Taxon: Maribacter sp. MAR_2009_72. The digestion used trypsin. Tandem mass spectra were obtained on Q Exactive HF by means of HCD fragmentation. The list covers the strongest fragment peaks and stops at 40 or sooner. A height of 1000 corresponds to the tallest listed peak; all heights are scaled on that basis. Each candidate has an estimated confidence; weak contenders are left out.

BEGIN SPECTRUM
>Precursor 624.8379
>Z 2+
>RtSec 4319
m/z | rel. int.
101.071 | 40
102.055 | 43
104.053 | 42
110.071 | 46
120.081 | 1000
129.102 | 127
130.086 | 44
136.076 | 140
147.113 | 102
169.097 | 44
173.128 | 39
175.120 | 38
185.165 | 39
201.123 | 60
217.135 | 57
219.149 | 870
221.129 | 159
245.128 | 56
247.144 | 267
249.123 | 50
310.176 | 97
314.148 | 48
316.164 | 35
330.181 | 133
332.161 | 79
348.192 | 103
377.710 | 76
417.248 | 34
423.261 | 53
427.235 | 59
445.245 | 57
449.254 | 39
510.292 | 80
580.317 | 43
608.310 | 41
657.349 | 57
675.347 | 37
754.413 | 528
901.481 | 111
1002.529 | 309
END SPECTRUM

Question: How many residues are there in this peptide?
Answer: 10 residues long.

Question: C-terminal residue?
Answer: Lysine (K).

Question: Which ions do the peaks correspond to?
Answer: imm F = 120.081 | y1-H2O = 129.102 | y1-NH3 = 130.086 | imm Y = 136.076 | y1 = 147.113 | internal VT-CO = 173.128 | internal VT = 201.123 | internal FP-CO = 217.135 | a2 = 219.149 | internal TF-CO = 221.129 | internal FP = 245.128 | b2 = 247.144 | internal TF = 249.123 | y2 = 310.176 | internal PFS-H2O = 314.148 | b3-H2O = 330.181 | internal PFS = 332.161 | b3 = 348.192 | y6 2+ = 377.710 | y3 = 423.261 | internal VTFP = 445.245 | y4 = 510.292 | internal PFSLY = 608.310 | y6 = 754.413 | y7 = 901.481 | y8 = 1002.529

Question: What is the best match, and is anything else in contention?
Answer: FVTFPFSLYK
How sure: 99%
Lower-ranked matches: none close

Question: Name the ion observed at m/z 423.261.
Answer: The ion observed at m/z 423.261 is y3. It represents the last 3 residues (LYK), charge 1+.

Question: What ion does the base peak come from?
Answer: The identity of the m/z 120.081 peak is imm F: the immonium ion of phenylalanine.

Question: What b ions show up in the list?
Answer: b2 and b3.

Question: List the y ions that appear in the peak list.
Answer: y1, y2, y3, y4, y6, y7 and y8.